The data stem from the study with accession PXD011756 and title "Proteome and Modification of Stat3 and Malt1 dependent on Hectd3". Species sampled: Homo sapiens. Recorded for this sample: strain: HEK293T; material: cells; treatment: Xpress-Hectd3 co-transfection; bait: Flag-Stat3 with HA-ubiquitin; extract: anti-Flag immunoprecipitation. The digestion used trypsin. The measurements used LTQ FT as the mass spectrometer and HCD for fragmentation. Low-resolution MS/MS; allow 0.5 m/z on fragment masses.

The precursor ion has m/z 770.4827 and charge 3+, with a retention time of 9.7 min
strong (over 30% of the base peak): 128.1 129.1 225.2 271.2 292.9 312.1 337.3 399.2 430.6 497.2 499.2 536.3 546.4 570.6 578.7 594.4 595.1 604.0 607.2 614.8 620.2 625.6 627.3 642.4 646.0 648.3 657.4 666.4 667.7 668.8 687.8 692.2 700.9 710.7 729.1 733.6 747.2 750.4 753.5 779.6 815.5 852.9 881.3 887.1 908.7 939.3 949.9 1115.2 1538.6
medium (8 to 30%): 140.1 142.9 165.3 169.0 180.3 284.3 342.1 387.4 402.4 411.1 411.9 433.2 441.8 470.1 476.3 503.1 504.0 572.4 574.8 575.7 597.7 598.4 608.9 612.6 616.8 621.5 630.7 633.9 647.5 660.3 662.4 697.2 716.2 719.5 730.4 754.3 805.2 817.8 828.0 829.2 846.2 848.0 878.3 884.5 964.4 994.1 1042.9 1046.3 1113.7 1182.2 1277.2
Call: none found